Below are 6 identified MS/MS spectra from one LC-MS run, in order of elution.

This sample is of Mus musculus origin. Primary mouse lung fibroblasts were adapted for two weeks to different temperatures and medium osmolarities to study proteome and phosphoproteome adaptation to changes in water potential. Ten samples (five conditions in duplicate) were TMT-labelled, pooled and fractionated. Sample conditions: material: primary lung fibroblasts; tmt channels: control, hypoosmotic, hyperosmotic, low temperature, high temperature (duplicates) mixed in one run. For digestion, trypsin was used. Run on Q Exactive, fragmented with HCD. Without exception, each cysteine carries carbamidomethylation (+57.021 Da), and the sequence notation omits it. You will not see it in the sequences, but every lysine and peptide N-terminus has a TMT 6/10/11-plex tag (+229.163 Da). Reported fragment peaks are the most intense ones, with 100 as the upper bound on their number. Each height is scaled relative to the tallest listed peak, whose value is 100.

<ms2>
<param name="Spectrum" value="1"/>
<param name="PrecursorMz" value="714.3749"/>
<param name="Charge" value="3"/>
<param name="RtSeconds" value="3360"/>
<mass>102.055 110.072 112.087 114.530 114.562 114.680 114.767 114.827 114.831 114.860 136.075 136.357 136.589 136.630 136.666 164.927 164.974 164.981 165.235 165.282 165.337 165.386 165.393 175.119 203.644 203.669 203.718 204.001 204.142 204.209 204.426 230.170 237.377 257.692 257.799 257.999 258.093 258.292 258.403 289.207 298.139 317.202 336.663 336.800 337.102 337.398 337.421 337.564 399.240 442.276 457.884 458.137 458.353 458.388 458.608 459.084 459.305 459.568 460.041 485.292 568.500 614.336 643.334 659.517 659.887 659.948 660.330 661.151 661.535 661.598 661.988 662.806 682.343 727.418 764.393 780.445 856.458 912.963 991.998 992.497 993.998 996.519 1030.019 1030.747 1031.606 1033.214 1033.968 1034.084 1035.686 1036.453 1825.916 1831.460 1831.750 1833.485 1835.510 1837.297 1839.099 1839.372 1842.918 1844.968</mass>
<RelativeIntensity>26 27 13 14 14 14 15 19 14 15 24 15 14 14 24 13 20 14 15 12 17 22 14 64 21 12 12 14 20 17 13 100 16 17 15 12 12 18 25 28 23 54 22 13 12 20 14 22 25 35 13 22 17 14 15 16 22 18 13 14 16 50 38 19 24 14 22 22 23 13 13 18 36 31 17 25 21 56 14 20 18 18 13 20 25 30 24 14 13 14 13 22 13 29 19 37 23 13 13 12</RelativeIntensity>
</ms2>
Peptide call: SPAELEGGSASEGAARPVAR (90%)
Modified residues: only the fixed ones
Explained intensity: 31%
Bond coverage: 8 of 19
From protein: Macrophage colony-stimulating factor 1 (Csf1, P07141)
Position in protein: 448-467
Peaks accounted for:
- 102.055: E immonium
- 112.087: R-NH3 immonium
- 175.119: y1
- 230.170: cleaved tag
- 289.207: a1
- 298.139: int. PAE
- 317.202: b1
- 399.240: y8²⁺
- 442.276: y4
- 485.292: b3
- 614.336: b4
- 643.334: y14²⁺
- 727.418: b5
- 764.393: y16²⁺
- 780.445: y8-NH3
- 856.458: b6
- 912.963: y19²⁺
- 996.519: y10-NH3

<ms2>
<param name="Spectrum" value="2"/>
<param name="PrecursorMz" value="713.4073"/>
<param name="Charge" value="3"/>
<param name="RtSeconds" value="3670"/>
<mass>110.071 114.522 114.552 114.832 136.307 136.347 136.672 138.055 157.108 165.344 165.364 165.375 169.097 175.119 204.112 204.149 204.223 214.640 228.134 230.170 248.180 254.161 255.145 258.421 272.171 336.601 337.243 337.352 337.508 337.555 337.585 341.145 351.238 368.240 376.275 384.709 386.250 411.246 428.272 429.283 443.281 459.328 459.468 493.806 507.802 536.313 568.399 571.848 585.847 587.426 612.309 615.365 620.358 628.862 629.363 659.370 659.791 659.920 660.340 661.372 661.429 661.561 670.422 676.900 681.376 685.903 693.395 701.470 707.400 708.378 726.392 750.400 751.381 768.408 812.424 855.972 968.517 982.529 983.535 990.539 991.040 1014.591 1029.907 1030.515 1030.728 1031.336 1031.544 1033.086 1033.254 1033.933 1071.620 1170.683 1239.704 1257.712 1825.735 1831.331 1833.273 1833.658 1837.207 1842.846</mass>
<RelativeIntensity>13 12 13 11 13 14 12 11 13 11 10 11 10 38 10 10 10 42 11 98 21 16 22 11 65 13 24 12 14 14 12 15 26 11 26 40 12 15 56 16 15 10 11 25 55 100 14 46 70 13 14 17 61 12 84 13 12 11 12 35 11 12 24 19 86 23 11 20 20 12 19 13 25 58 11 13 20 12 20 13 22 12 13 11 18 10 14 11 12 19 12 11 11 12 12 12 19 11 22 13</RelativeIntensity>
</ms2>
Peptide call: KNPSEGVSLPAGDRPR (99%)
Modified residues: only the fixed ones
Explained intensity: 52%
Bond coverage: 11 of 15
From protein: RNA polymerase II-associated protein 3 (Rpap3, Q9D706)
Position in protein: 473-488
Peaks accounted for:
- 157.108: y1-H2O
- 169.097: int. PA
- 175.119: y1
- 214.640: y3²⁺
- 230.170: cleaved tag
- 254.161: y2-H2O
- 255.145: y2-NH3
- 272.171: y2
- 341.145: int. PAGD
- 351.238: b2²⁺
- 384.709: y7²⁺
- 411.246: y3-NH3
- 428.272: y3
- 443.281: b4²⁺
- 507.802: b5²⁺
- 536.313: b6²⁺
- 585.847: b7²⁺
- 587.426: b1
- 620.358: b8-H2O²⁺
- 629.363: b8²⁺
- 676.900: b9-H2O²⁺
- 685.903: b9²⁺
- 701.470: b2
- 707.400: parent-H2O³⁺
- 750.400: y7-H2O
- 751.381: y7-NH3
- 768.408: y7
- 855.972: b13²⁺
- 968.517: y9
- 1014.591: b5
- 1071.620: b6
- 1170.683: b7
- 1239.704: b8-H2O
- 1257.712: b8

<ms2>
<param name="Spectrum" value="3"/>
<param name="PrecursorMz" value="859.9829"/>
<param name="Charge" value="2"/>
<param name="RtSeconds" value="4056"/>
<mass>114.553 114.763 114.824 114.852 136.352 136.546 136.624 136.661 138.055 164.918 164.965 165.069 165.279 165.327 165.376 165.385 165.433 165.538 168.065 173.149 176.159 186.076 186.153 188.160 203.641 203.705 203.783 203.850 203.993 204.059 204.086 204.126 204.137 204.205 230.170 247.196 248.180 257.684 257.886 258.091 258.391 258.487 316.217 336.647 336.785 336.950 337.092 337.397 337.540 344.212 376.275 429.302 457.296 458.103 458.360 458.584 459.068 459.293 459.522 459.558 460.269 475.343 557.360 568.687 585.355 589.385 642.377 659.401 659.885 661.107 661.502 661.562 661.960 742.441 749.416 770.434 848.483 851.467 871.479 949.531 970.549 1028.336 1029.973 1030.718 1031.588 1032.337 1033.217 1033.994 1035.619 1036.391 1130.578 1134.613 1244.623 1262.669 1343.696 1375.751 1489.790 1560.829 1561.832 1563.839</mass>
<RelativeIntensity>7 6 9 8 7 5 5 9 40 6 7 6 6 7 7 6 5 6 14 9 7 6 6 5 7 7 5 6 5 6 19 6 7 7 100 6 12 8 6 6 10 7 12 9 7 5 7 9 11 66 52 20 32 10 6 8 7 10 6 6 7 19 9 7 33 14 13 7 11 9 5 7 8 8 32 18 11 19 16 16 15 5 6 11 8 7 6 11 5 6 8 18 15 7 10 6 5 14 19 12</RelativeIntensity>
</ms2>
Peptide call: NLQGQTVCNVK (99%)
Modified residues: only the fixed ones
Explained intensity: 48%
Bond coverage: 10 of 10
From protein: MKIAA0225 protein (Nup205, Q6ZQG1)
Position in protein: 1279-1289
Peaks accounted for:
- 230.170: cleaved tag
- 316.217: a1
- 344.212: b1
- 376.275: y1
- 429.302: a2
- 457.296: b2
- 475.343: y2
- 557.360: a3
- 585.355: b3
- 589.385: y3
- 642.377: b4
- 742.441: a5
- 749.416: y4
- 770.434: b5
- 848.483: y5
- 851.467: parent-NH3²⁺
- 871.479: b6
- 949.531: y6
- 970.549: b7
- 1130.578: b8
- 1134.613: y8
- 1244.623: b9
- 1262.669: y9
- 1343.696: b10
- 1375.751: y10

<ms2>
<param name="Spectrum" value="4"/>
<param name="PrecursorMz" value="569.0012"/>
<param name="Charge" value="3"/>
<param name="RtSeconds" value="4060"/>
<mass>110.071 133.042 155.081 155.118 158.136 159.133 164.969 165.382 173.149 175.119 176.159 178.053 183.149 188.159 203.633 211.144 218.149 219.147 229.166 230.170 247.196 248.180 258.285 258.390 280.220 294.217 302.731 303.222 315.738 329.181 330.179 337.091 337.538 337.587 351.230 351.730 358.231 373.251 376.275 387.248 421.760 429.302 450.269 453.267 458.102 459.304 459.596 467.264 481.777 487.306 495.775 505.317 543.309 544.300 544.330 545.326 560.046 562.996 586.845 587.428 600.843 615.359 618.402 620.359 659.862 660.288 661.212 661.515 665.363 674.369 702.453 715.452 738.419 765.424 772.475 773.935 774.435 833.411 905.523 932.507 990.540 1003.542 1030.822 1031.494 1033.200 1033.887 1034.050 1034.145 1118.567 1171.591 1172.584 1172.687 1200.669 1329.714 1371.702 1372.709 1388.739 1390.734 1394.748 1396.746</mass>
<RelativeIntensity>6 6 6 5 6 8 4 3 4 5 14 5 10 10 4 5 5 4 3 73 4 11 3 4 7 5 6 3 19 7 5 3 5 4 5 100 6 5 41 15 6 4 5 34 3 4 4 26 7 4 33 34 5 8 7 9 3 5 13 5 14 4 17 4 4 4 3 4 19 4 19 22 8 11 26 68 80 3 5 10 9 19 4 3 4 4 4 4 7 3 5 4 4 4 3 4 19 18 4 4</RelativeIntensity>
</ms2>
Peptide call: VTSAAFPSPIEK (90%)
Modified residues: only the fixed ones
Explained intensity: 20%
Bond coverage: 5 of 11
Peaks accounted for:
- 230.170: cleaved tag
- 358.231: y4²⁺
- 376.275: y1
- 450.269: y6²⁺
- 487.306: y2-H2O
- 505.317: y2
- 562.996: parent-H2O³⁺
- 618.402: y3
- 715.452: y4
- 990.540: b8
- 1172.687: a10
- 1200.669: b10
- 1329.714: b11

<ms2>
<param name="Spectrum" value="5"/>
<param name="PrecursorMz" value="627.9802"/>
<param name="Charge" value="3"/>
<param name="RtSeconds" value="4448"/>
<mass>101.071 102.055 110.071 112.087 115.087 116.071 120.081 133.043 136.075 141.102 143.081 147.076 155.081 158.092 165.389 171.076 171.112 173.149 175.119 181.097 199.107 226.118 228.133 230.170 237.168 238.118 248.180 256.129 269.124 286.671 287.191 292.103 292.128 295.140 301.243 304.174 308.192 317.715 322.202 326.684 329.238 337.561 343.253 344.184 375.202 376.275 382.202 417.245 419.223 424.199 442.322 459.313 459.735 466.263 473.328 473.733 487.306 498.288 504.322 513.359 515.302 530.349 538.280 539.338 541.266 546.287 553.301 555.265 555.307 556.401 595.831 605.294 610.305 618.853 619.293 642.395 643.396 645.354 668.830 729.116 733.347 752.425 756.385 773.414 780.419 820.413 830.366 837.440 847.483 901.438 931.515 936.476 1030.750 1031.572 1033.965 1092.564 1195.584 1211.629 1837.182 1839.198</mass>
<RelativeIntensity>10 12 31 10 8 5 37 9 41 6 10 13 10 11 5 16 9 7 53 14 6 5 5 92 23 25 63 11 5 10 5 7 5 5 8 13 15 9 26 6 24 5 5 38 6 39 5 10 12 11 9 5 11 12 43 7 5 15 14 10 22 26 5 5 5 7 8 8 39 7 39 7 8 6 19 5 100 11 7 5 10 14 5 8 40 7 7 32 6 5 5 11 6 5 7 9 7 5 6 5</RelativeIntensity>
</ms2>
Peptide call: ARDDCVYQVELER (99%)
Modified residues: only the fixed ones
Explained intensity: 31%
Bond coverage: 9 of 12
From protein: Centrosomal protein of 120 kDa (Cep120, Q7TSG1)
Position in protein: 761-773
Peaks accounted for:
- 101.071: Q immonium
- 102.055: E immonium
- 112.087: R-NH3 immonium
- 133.043: C(cam) immonium
- 136.075: Y immonium
- 158.092: y1-NH3
- 175.119: y1
- 230.170: cleaved tag
- 286.671: b3²⁺
- 344.184: b4²⁺
- 417.245: y3
- 424.199: b5²⁺
- 459.735: y7-H2O²⁺
- 473.733: b6²⁺
- 546.287: y4
- 555.265: b7²⁺
- 555.307: b3-NH3
- 619.293: b8²⁺
- 645.354: y5
- 668.830: b9²⁺
- 733.347: b10²⁺
- 756.385: y6-NH3
- 773.414: y6
- 830.366: b5-NH3
- 936.476: y7
- 1195.584: y9

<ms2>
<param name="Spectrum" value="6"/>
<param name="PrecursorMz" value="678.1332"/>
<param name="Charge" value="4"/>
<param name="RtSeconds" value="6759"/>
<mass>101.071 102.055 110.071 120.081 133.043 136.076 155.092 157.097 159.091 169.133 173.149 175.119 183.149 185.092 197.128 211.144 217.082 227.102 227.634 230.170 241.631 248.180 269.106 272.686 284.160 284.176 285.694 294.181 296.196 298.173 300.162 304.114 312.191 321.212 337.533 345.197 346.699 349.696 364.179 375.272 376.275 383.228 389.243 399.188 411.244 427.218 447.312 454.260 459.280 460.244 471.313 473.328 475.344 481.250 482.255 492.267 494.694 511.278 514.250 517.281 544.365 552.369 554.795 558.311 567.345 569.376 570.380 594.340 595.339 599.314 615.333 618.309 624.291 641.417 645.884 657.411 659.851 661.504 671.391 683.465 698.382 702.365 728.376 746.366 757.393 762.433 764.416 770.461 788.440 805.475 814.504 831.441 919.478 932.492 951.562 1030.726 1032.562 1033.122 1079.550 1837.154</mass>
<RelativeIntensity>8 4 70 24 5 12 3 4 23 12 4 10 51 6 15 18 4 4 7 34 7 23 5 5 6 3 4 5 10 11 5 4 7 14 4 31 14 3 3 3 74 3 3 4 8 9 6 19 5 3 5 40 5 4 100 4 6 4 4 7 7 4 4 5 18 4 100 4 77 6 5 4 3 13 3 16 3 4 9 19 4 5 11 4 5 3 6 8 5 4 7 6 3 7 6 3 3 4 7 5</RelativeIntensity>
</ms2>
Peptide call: DHIPITDSPVVVQQHMLPPK (99%)
Modified residues: only the fixed ones
Explained intensity: 68%
Bond coverage: 13 of 19
From protein: Nuclear pore complex protein Nup155 (Nup155, Q99P88)
Position in protein: 479-498
Peaks accounted for:
- 101.071: Q immonium
- 110.071: H immonium
- 157.097: int. SP-CO
- 169.133: int. PV-CO
- 183.149: int. IP-CO
- 185.092: int. SP
- 197.128: int. PV
- 211.144: int. IP
- 217.082: int. TD
- 230.170: cleaved tag
- 241.631: b2²⁺
- 269.106: int. HM
- 284.160: int. SPV
- 285.694: y3²⁺
- 294.181: int. PIT-H2O
- 296.196: int. PVV
- 298.173: b3²⁺
- 304.114: int. TDS
- 312.191: int. PIT
- 345.197: b1
- 346.699: b4²⁺
- 376.275: y1
- 383.228: int. SPVV
- 399.188: int. DSPV
- 427.218: int. PITD
- 454.260: a2
- 473.328: y2
- 482.255: b2
- 511.278: b7²⁺
- 514.250: int. PITDS
- 552.369: y3-H2O
- 554.795: b8²⁺
- 567.345: a3
- 570.380: y3
- 595.339: b3
- 683.465: y4
- 805.475: b5
- 814.504: y5
- 951.562: y6